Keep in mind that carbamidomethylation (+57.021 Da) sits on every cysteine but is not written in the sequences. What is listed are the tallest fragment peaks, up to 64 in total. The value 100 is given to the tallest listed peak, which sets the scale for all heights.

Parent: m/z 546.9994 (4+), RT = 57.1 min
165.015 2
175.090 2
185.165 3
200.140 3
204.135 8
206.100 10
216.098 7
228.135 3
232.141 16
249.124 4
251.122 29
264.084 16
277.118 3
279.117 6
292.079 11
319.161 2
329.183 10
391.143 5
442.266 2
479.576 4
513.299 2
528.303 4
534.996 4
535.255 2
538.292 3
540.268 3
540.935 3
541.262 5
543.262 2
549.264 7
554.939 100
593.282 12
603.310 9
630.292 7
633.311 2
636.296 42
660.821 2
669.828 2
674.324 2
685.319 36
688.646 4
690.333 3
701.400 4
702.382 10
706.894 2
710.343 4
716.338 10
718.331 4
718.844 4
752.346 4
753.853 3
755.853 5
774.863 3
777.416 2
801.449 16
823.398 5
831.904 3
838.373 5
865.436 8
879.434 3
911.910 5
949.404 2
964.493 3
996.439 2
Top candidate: MFEDPETTRQMQSTRDGR, 90%
Molecular formula: C87H141N29O33S2; Theoretical neutral mass: 2183.9688 Da; Precursor error: -0.1 ppm; Share of listed intensity explained: 54%; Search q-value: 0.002; From protein: Eukaryotic translation initiation factor 3 subunit E (Eif3e, P60229); Species: Mus musculus; Neutral mass: 2183.968 Da; Order taken from the database: P5-E6, T7-D16, G17-R18
Fragment assignments: 216.098 = int QS | 232.141 = y2 | 249.124 = int FE-CO | 251.122 = a2 | 277.118 = int FE | 279.117 = b2 | 479.576 = y12 3+ | 554.939 = y14 3+ | 593.282 = y15 3+ | 636.296 = y16 3+ | 674.324 = y6-NH3 | 685.319 = y17 3+ | 710.343 = y12-NH3 2+ | 774.863 = y13-NH3 2+ | 823.398 = y14-NH3 2+ | 831.904 = y14 2+

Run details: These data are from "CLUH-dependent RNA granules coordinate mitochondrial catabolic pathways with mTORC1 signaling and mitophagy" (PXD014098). Organism: Mus musculus. Experimental condition: material: primary hepatocytes; genotype: liver-specific Cluh knockout. Proteins were digested with trypsin. Instrument and fragmentation method: Q Exactive, HCD.